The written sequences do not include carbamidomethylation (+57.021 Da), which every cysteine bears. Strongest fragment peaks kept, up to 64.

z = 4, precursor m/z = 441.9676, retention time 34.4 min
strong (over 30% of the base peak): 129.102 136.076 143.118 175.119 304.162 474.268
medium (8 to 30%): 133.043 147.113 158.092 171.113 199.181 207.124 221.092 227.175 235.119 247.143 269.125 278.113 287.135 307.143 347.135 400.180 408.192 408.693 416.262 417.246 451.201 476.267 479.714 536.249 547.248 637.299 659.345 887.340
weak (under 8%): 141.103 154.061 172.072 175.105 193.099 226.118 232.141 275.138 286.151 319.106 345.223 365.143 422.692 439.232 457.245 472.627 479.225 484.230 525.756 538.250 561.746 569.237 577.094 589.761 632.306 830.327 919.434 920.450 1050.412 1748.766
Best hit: KYGTCPHGGYGLGLER
Estimated probability: 99%
Calculated monoisotopic mass: 1763.8413 Da | Mass error: -0.0 ppm | Share of listed intensity explained: 53% | Cleavages seen: 8 of 15 | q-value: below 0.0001 | From protein: Asparagine--tRNA ligase, cytoplasmic (NARS1, O43776) | Residues: 507-522 | Measured neutral mass: 1763.841 Da | Stretches of unproven order: K1-H7, Y10-G11
Fragment matches: 175.12 y1 +R, 304.16 y2 +E, 417.25 y3 +L, 474.27 y4 +G, 422.69 b7²⁺, 451.20 b8²⁺ +G, 479.71 b9²⁺ +G, 589.76 b11²⁺ +YG, 158.09 y1-NH3, 286.15 y2-H2O, 287.14 y2-NH3, 457.25 y4-NH3, 275.14 b2-NH3, 637.30 b12-H2O²⁺, 143.12 int GL-CO, 171.11 int GL, 193.10 int YG-CO, 207.12 int PH-CO, 221.09 int YG, 235.12 int PH, 278.11 int GGY, 319.11 int GTC, 133.04 imm. C(cam), 136.08 imm. Y

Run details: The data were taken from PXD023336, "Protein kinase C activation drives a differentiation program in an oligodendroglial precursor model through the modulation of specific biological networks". The sample was taken from Homo sapiens. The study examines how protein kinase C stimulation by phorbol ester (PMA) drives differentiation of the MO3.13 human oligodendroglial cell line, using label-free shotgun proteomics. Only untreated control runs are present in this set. Sample details: strain: MO3.13 oligodendroglial cell line; material: cells; treatment: untreated control; medium: DMEM high glucose with 10% FBS. Enzyme used for proteolysis: trypsin. Spectra from Q Exactive, fragmentation method HCD.